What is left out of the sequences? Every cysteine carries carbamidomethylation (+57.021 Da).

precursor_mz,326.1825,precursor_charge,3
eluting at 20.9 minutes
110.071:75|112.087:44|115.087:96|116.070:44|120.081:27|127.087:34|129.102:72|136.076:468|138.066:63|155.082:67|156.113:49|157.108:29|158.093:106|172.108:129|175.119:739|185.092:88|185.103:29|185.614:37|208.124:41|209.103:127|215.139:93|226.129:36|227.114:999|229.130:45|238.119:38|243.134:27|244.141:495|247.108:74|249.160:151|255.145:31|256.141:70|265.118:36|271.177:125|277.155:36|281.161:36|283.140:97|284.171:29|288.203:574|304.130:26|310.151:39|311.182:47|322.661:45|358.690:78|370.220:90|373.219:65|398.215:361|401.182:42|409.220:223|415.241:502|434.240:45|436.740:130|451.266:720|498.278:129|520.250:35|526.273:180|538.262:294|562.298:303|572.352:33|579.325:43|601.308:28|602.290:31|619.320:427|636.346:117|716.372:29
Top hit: SRPGQYIR (confident, 99%)
Mods: none | Chemical formula: C42H69N15O12 | Backbone bonds with an ion: 6 of 7 | Taxon: Homo sapiens | Precursor neutral mass: 975.526 Da
Peak labels: 175.119 = y1, 288.203 = y2, 451.266 = y3, 579.325 = y4, 636.346 = y5, 244.141 = b2, 398.215 = b4, 526.273 = b5, 157.108 = y1-18, 158.093 = y1-17, 271.177 = y2-17, 434.240 = y3-17, 562.298 = y4-17, 619.320 = y5-17, 716.372 = y6-17, 358.690 = y6-17(2+), 436.740 = y7-17(2+), 226.129 = b2-18, 227.114 = b2-17, 370.220 = a4, 498.278 = a5, 127.087 = int. PG-28, 155.082 = int. PG, 249.160 = int. YI-28, 277.155 = int. YI, 283.140 = int. PGQ, 311.182 = int. RPG, 112.087 = imm R-17, 136.076 = imm Y

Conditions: This sample is of Homo sapiens origin. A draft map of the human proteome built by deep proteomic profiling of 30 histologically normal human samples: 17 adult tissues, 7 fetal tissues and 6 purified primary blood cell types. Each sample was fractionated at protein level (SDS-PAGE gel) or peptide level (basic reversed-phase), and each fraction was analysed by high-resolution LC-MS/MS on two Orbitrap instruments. Sample conditions: clinical group: histologically normal; time: adult; material: frontal cortex; extract: basic reversed-phase peptide fractionation; method: basic reversed-phase fractionation, LTQ Orbitrap Elite; fraction: 16. Peptides were generated by digestion with trypsin. Fragmentation: HCD.